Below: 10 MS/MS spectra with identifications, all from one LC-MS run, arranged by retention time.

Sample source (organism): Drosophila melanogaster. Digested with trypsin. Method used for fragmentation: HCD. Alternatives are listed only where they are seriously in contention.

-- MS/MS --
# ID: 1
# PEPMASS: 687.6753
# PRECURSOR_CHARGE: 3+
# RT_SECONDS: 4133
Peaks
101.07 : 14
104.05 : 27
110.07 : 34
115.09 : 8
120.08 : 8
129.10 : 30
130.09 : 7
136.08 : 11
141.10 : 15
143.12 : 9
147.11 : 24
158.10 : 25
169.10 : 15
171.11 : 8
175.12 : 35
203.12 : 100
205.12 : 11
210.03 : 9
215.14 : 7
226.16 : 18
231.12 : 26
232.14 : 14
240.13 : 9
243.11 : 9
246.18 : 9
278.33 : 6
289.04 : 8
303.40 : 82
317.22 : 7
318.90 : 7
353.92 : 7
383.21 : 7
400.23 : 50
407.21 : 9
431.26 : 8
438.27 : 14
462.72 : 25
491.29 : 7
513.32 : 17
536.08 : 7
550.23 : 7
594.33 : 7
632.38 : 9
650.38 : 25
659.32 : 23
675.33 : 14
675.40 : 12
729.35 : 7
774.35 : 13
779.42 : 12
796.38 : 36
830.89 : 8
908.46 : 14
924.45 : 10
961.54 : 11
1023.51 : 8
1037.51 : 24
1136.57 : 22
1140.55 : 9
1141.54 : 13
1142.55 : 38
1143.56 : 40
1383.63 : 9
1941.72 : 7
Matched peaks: 101.07 = immonium Q, 104.05 = immonium M, 110.07 = immonium H, 175.12 = y1+, 383.21 = y3-NH3+, 400.23 = y3+, 462.72 = b7++, 513.32 = y4+, 650.38 = y5+, 659.32 = b5+, 774.35 = b12++, 779.42 = y6+, 796.38 = b6+, 830.89 = b13++, 908.46 = y7+, 1023.51 = b8+, 1037.51 = y8+, 1136.57 = y9+
Ranking:
1. MREIEHQVEEEHLPQR at M+1 (99%)

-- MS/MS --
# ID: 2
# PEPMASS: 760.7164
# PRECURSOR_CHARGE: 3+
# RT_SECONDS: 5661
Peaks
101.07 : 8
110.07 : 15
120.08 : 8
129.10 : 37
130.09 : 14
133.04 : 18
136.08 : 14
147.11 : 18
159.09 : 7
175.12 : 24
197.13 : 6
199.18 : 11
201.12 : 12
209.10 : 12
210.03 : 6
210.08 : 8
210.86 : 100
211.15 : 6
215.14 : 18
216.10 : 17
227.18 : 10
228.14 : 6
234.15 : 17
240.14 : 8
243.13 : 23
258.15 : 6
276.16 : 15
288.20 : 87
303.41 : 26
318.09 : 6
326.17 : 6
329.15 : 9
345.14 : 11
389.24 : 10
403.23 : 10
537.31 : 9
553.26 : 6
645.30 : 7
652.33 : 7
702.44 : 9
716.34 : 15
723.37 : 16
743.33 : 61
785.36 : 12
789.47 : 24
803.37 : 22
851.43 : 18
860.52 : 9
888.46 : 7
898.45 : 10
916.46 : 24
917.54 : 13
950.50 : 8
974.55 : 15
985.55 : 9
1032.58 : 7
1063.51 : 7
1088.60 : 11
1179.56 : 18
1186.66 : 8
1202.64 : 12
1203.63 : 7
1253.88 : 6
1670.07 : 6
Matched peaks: 129.10 = y1-H2O+, 130.09 = y1-NH3+, 133.04 = immonium C(cam), 147.11 = y1+, 216.10 = int(GAS), 258.15 = y2-H2O+, 276.16 = y2+, 389.24 = y3+, 645.30 = b6+, 702.44 = y6+, 716.34 = b7+, 785.36 = b8-H2O+, 789.47 = y7+, 803.37 = b8+, 860.52 = y8+, 898.45 = b9-H2O+, 916.46 = b9+, 917.54 = y9+, 974.55 = y10+, 1088.60 = y12+, 1202.64 = y13+
Ranking:
1. KGELGC(+57.02)ASIC(+57.02)NGGGGASSILIEK at M+2 (95%)

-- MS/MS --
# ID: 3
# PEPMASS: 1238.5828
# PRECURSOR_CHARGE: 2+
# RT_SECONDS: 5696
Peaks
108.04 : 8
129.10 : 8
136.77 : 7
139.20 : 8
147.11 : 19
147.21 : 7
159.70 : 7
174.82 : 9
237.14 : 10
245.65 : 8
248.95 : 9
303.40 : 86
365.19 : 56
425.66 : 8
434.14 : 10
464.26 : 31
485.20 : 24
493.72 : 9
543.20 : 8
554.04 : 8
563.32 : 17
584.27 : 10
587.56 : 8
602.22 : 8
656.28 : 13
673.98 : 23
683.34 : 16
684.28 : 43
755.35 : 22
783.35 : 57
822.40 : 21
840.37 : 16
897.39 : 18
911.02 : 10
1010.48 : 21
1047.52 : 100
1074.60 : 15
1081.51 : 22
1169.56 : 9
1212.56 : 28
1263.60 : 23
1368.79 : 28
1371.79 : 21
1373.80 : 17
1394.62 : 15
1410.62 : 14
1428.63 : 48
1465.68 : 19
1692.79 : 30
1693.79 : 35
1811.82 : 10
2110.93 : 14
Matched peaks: 129.10 = y1-H2O+, 147.11 = y1+, 237.14 = int(HV), 365.19 = y3+, 434.14 = int(C(+57.02)SGE), 464.26 = y4+, 485.20 = int(PGAGSD), 563.32 = y5+, 656.28 = a6+, 684.28 = b6+, 755.35 = a7+, 783.35 = b7+, 822.40 = y8+, 840.37 = b8+, 897.39 = b9+, 1010.48 = b10+, 1047.52 = y11+, 1081.51 = b11+, 1212.56 = b12+, 1263.60 = y13+, 1394.62 = y14+, 1410.62 = b14-H2O+, 1428.63 = b14+, 1465.68 = y15+, 1692.79 = y18+, 1693.79 = y18+ isotope
Ranking:
1. LC(+57.02)SGEHVGGLAMSEPGAGSDVVSMK at M+1 (99%)

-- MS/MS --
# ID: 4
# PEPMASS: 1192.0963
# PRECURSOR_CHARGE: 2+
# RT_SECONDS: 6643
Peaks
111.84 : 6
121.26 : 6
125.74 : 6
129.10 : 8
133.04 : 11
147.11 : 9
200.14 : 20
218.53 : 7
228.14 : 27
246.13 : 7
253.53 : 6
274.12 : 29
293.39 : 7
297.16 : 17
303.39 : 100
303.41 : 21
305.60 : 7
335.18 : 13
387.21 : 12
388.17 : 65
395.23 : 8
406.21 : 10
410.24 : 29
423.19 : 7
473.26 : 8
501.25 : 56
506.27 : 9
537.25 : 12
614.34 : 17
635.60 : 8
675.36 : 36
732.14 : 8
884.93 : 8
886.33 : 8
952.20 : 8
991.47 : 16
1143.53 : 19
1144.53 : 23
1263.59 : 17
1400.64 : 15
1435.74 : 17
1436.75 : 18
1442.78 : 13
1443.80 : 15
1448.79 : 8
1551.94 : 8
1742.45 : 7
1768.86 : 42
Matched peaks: 129.10 = y1-H2O+, 133.04 = immonium C(cam), 147.11 = y1+, 200.14 = a2+, 228.14 = b2+, 335.18 = y3+, 387.21 = int(IC(+57.02)L), 388.17 = b3+, 406.21 = y4+, 473.26 = a4+, 501.25 = b4+, 506.27 = int(PISAH), 537.25 = y5+, 614.34 = b5+, 884.93 = y18++, 991.47 = y10+, 1263.59 = y13+, 1400.64 = y14+, 1768.86 = y18+
Ranking:
1. NIC(+57.02)LIPISAHGTNPASAQMAGMK at M+1 (99%)

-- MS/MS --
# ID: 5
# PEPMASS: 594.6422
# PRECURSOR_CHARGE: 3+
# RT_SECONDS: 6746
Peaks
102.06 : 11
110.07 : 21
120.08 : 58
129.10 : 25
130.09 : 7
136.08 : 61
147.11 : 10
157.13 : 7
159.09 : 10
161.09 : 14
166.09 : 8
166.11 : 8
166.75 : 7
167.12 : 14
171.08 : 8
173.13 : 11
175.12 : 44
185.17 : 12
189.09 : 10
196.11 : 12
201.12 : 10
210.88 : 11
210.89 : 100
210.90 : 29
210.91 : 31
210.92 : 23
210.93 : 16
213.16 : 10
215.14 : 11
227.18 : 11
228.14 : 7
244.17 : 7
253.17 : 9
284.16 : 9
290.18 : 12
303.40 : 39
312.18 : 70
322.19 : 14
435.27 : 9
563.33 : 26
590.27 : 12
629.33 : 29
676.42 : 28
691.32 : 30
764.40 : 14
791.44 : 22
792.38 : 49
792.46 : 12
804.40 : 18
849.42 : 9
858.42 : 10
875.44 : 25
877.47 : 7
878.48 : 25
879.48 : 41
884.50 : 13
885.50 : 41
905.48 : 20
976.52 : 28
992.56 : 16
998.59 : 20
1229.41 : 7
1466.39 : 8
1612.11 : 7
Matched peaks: 110.07 = immonium H, 136.08 = immonium Y, 175.12 = y1+, 253.17 = b2-NH3+, 312.18 = y2+, 590.27 = y4+, 629.33 = b5+, 691.32 = y5+, 804.40 = y6+, 858.42 = y7-NH3+, 875.44 = y7+, 905.48 = b7+, 976.52 = b8+
Ranking:
1. IRPMMYIALTYDHR at M+2 (99%)

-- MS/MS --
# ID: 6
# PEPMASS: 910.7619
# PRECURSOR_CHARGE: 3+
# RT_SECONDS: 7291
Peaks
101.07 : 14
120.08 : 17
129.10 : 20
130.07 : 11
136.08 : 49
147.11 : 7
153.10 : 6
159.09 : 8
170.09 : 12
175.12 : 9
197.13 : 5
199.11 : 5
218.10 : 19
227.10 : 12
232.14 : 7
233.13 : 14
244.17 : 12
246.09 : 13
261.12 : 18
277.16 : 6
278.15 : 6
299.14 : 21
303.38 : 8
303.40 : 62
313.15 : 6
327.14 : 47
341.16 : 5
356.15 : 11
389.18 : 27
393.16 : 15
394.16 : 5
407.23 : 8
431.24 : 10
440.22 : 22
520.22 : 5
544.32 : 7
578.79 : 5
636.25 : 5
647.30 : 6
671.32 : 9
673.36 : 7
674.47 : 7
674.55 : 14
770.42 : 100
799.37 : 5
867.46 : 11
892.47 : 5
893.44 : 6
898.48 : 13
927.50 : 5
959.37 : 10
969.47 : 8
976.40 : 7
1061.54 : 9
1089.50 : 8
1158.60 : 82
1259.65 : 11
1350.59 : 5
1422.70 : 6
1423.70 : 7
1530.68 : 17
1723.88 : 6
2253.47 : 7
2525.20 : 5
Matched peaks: 101.07 = immonium Q, 120.08 = immonium F, 136.08 = immonium Y, 159.09 = immonium W, 175.12 = y1+, 199.11 = int(TP), 218.10 = a2+, 227.10 = int(PE), 232.14 = y2+, 233.13 = int(PY-CO), 246.09 = b2+, 261.12 = int(PY), 341.16 = int(PGW), 389.18 = int(WTT), 393.16 = b3+, 431.24 = y4+, 544.32 = y5+, 636.25 = b5+, 671.32 = int(PGWTTQ), 673.36 = y6+, 770.42 = y7+, 898.48 = y8+, 959.37 = b8-NH3+, 976.40 = b8+, 1061.54 = y9+, 1158.60 = y10+, 1259.65 = y11+, 1422.70 = y12+, 1423.70 = y12+ isotope
Ranking:
1. NMFENPGWTTQYTPYQPEIAQGR at M+2 (99%)

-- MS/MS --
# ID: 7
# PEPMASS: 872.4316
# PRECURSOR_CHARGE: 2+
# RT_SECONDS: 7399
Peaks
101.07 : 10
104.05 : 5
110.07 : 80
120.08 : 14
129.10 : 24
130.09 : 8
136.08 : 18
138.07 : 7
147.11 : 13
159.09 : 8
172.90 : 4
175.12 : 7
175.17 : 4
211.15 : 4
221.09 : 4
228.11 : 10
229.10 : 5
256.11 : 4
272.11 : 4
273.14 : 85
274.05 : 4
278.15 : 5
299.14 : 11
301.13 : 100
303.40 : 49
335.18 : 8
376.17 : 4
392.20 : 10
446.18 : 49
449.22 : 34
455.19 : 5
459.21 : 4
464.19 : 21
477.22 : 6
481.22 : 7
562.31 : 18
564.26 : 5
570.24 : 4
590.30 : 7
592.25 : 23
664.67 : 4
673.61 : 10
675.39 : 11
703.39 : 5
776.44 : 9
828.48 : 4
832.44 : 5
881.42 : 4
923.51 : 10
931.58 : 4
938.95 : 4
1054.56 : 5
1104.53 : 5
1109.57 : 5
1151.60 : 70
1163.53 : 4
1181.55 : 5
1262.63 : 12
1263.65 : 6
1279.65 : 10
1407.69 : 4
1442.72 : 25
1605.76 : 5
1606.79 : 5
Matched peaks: 101.07 = immonium Q, 104.05 = immonium M, 110.07 = immonium H, 120.08 = immonium F, 129.10 = y1-H2O+, 130.09 = y1-NH3+, 136.08 = immonium Y, 147.11 = y1+, 229.10 = int(PM), 273.14 = a2+, 278.15 = y2+, 301.13 = b2+, 335.18 = y3+, 376.17 = int(PMF), 392.20 = y4+, 446.18 = b3-H2O+, 449.22 = y5+, 455.19 = int(YYQ), 464.19 = b3+, 477.22 = int(PMFT), 562.31 = y6+, 564.26 = a4+, 590.30 = int(PMFTL), 592.25 = b4+, 675.39 = y7+, 703.39 = int(PMFTLI), 776.44 = y8+, 923.51 = y9+, 1054.56 = y10+, 1151.60 = y11+, 1163.53 = b9-H2O+, 1181.55 = b9+, 1262.63 = y12-NH3+, 1279.65 = y12+, 1442.72 = y13+
Ranking:
1. HYYQPMFTLIGGGMK at M+1 (99%)

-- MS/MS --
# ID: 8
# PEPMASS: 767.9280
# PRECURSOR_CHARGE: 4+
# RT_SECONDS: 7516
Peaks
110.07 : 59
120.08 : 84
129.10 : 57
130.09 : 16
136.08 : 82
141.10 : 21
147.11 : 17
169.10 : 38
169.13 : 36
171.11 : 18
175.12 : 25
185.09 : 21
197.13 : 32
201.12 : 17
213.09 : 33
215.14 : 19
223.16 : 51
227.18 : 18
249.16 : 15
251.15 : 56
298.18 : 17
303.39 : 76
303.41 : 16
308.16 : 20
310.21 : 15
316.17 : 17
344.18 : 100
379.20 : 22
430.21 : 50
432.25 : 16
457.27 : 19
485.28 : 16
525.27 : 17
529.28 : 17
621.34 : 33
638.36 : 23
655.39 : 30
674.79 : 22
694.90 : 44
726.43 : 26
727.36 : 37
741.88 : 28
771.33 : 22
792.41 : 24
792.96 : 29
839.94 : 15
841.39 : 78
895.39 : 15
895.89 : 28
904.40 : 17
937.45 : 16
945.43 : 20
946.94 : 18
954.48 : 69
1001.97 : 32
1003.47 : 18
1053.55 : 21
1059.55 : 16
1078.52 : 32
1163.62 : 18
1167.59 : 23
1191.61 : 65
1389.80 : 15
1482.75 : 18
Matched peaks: 110.07 = immonium H, 120.08 = immonium F, 129.10 = y1-H2O+, 130.09 = y1-NH3+, 147.11 = y1+, 223.16 = a2+, 251.15 = b2+, 310.21 = int(LPV), 316.17 = int(PAF), 430.21 = int(PAFN), 525.27 = b10++, 529.28 = int(PAFNV), 621.34 = b6+, 638.36 = b12++, 694.90 = b13++, 727.36 = y8+, 741.88 = y15++, 792.41 = b8+, 792.96 = b15++, 839.94 = y17++, 841.39 = y9+, 937.45 = y10-NH3+, 954.48 = y10+, 1053.55 = y11+, 1167.59 = y12+, 1482.75 = y15+
Ranking:
1. HIADLAGNKEIILPVPAFNVINGGSHAGNK at M+2 (90%)

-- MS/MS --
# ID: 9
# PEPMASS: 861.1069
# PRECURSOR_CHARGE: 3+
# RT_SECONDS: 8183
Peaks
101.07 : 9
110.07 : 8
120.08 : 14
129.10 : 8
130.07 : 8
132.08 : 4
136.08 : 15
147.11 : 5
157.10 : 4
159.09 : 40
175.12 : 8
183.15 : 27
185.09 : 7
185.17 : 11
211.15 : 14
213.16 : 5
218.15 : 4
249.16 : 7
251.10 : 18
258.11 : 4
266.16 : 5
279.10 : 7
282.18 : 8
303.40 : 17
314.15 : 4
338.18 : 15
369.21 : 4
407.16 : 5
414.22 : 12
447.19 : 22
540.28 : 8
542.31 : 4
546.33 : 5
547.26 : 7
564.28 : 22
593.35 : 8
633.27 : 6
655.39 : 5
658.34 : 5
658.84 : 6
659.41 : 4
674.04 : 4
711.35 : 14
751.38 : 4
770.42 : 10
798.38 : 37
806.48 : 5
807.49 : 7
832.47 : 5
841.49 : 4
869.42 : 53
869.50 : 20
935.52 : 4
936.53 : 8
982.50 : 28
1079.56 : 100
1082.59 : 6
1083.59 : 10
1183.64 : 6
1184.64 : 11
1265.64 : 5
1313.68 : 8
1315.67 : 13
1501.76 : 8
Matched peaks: 110.07 = immonium H, 120.08 = immonium F, 136.08 = immonium Y, 157.10 = int(PS-CO), 159.09 = immonium W, 175.12 = y1+, 183.15 = int(PI-CO), 185.09 = int(PS), 211.15 = int(PI), 249.16 = a2+, 266.16 = int(HK), 282.18 = int(PIA), 338.18 = y2+, 369.21 = int(PIAS), 414.22 = b3+, 447.19 = int(PSFD), 540.28 = y9++, 542.31 = b4+, 547.26 = y4-NH3+, 564.28 = y4+, 633.27 = int(PSFDW), 655.39 = b5+, 658.34 = b11++, 658.84 = b11++ isotope, 711.35 = y5+, 751.38 = b12++, 770.42 = b6+, 798.38 = y6+, 841.49 = a7+, 869.42 = y7+, 869.50 = b7+, 982.50 = y8+, 1079.56 = y9+, 1265.64 = y10+, 1315.67 = b11+, 1501.76 = b12+
Ranking:
1. YIHKLDVPSFDWPIASFPEYR at M+1 (99%)

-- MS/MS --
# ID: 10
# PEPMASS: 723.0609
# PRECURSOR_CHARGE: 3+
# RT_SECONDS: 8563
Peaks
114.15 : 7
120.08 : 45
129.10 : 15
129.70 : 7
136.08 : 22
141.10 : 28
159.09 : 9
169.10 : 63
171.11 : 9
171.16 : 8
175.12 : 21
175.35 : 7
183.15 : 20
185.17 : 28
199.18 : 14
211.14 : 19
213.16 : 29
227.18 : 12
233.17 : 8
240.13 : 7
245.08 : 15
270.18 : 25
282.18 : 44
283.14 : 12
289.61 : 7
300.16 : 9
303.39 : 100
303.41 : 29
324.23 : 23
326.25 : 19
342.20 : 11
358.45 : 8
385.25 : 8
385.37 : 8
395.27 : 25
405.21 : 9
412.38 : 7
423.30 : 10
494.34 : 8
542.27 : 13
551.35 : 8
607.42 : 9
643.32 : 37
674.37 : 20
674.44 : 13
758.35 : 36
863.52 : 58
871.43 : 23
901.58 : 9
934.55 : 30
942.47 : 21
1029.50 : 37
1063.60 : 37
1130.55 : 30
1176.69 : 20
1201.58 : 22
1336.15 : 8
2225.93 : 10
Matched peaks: 141.10 = a2+, 169.10 = b2+, 175.12 = y1+, 282.18 = b3+, 300.16 = int(ALD), 324.23 = int(PII), 326.25 = int(IIV), 342.20 = int(LLD), 395.27 = b4+, 405.21 = y3+, 423.30 = int(PIIV), 494.34 = b5+, 542.27 = y4+, 607.42 = b6+, 643.32 = y5+, 758.35 = y6+, 871.43 = y7+, 942.47 = y8+, 1029.50 = y9+, 1130.55 = y10+, 1201.58 = y11+
Ranking:
1. APIIVLLDEATSALDTHTER at M+2 (99%)